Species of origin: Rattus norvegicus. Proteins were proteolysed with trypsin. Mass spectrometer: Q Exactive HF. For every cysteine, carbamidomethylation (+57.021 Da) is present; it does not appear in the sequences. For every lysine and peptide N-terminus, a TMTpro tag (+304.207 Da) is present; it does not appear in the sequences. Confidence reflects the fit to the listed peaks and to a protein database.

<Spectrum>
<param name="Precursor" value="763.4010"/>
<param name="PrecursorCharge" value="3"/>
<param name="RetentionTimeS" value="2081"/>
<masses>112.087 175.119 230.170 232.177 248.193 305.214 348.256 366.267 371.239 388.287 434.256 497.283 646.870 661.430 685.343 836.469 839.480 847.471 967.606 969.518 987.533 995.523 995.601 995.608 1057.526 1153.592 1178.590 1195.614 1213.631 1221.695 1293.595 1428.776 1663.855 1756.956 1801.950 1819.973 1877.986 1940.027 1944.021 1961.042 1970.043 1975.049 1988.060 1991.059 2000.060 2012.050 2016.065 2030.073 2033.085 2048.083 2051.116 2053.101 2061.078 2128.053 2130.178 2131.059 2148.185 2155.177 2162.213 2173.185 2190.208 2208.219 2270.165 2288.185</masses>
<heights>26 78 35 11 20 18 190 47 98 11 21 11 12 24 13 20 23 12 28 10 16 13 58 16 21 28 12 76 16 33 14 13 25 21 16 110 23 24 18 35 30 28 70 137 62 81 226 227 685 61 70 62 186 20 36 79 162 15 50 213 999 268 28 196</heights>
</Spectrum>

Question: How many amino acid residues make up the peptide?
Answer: It contains 15 residues.

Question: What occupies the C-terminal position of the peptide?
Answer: Arginine (R).

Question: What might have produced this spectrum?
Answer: EKEPEAASSRGS(+79.97)PVR
Assignment confidence: secure, 98%

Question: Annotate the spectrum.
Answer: immonium R-17 112.087; y1 175.119; whole tag 305.214; y3 371.239; b1 434.256; y5-98 497.283; b6^2 646.870; b10^2 847.471; a3 967.606; y10-98 969.518; b3 995.601; y12-98 1195.614; b5 1221.695; y12 1293.595; y14-98 1756.956; b12-98 1819.973; precursor 2288.185